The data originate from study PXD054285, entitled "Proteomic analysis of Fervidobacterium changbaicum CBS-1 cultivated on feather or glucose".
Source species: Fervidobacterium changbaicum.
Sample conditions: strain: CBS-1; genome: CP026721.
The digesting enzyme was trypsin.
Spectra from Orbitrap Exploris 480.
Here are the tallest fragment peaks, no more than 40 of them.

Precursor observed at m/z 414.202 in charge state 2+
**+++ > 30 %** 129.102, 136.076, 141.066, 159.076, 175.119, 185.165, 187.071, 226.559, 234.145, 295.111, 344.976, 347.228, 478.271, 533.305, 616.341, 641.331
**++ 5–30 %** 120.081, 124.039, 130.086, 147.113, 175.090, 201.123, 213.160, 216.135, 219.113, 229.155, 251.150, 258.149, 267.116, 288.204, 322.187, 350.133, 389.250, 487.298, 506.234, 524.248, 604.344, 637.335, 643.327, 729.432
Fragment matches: 147.11 [y1+ +K] | 234.15 [y2+ +S] | 347.23 [y3+ +I] | 478.27 [y4+ +M] | 641.33 [y5+ +Y] | 187.07 [b2+ +GE] | 350.13 [b3+ +Y] | 129.10 [y1-H2O+] | 130.09 [y1-NH3+] | 216.14 [y2-H2O+] | 159.08 [a2+] | 201.12 [int. IS] | 267.12 [int. YM-CO] | 295.11 [int. YM] | 136.08 [imm. Y]
Plausible peptides:
1. GEYMISK (0.99)
Molecular formula: C36H58N8O12S
Theoretical neutral mass: 826.3895 Da
Protein match: M42 family peptidase (CBS1_07220, A0AAE5XCM4)
Location: 159-165
Species: Fervidobacterium changbaicum